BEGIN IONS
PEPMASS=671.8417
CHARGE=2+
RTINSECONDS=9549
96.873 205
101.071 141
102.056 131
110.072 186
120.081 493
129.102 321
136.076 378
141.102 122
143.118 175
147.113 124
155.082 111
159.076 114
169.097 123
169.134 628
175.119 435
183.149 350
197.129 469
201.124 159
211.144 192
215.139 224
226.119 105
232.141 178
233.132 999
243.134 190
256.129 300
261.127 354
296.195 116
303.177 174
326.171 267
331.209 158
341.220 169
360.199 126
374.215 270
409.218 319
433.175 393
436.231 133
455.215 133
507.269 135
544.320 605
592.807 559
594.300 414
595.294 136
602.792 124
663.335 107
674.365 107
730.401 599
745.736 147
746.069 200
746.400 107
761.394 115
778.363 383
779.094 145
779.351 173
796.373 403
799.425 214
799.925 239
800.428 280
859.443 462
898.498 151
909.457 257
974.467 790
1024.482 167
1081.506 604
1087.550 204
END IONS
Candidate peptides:
#1 TGPLDEWGIAGAR	99%
Formula: C59H91N17O19
Calculated mass: 1341.6677 Da
Error: +0.8 ppm
Share of listed intensity explained: 29%
Backbone bonds with an ion: 9 of 12
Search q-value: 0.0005
Measured neutral mass: 1341.669 Da
Specificity: one end was not made by the enzyme
Residues whose order the peaks leave open: T1-G2, G8-I9, G11-A12
Ions assigned:
immonium E: 102.056
b2: 159.076
y1: 175.119
b3: 256.129
y3: 303.177
PLD internal: 326.171
y4: 374.215
PLDE internal: 455.215
y6: 544.320
y11²⁺: 592.807
y7: 730.401
y8: 859.443
y9: 974.467
y10: 1087.550

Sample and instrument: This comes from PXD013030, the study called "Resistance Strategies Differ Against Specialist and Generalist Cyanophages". Recorded for this sample: organism: Synechococcus; treatment: cyanophage infection. The protein sample was treated with trypsin for digestion. Instrument used: Q Exactive. Fragmentation used: HCD.